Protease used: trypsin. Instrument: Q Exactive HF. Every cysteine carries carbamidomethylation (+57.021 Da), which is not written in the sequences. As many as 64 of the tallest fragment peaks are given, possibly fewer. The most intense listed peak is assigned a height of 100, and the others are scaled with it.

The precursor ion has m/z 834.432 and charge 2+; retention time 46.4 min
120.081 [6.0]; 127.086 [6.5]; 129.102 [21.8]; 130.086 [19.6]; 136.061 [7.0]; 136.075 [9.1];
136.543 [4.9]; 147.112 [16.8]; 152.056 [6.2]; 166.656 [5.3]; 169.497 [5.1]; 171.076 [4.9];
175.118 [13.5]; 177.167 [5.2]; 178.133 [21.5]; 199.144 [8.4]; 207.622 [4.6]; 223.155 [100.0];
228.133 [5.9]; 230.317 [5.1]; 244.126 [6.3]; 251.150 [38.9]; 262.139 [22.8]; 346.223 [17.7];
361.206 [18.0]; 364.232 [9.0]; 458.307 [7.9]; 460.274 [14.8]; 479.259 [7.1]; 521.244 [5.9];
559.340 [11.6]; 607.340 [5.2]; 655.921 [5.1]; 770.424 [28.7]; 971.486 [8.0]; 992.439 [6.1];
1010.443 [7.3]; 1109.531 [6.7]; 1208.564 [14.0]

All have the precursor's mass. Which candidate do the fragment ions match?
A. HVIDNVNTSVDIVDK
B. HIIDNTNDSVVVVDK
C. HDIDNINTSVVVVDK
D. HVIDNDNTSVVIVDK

Choice B (HIIDNTNDSVVVVDK).

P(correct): 0.99
Peak identities: 147.112 y(1), 262.139 y(2), 361.206 y(3), 460.274 y(4), 559.340 y(5), 251.150 b(2), 364.232 b(3), 479.259 b(4), 1010.443 b(9), 129.102 y(1)-18, 130.086 y(1)-17, 244.126 y(2)-18, 346.223 b(3)-18, 992.439 b(9)-18, 223.155 a(2), 199.144 int. VV